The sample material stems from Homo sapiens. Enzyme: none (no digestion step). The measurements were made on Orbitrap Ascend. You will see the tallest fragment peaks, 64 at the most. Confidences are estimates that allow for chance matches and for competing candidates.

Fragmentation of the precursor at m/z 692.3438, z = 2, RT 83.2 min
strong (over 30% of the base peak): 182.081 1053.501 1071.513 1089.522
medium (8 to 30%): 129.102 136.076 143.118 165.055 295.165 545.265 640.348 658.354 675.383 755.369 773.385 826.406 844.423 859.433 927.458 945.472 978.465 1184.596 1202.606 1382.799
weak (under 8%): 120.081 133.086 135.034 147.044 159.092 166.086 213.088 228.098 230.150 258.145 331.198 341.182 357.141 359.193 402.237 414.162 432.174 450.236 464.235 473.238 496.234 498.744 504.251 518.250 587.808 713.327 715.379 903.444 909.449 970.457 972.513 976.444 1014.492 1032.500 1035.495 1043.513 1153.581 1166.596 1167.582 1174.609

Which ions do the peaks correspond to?
182.08 → y1 +Y
295.17 → y2 +I
1153.58 → y10
359.19 → b3 +ETK
658.35 → b5 +WI
773.39 → b6 +D
844.42 → b7 +A
945.47 → b8 +T
473.24 → b8++
1032.50 → b9 +S
1089.52 → b10 +G
1202.61 → b11 +I
213.09 → b2-H2O
341.18 → b3-H2O
640.35 → b5-H2O
755.37 → b6-H2O
826.41 → b7-H2O
927.46 → b8-H2O
464.24 → b8-H2O++
1014.49 → b9-H2O
1071.51 → b10-H2O
1184.60 → b11-H2O
331.20 → a3
1174.61 → a11
230.15 → TK internal
258.15 → SGI internal
136.08 → Imm-Y
159.09 → Imm-W

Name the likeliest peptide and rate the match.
{"ETKWIDATSGIY": "confident, 99%"}

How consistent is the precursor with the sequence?
Using the theoretical m/z of 692.3432, one obtains an error of +0.9 ppm.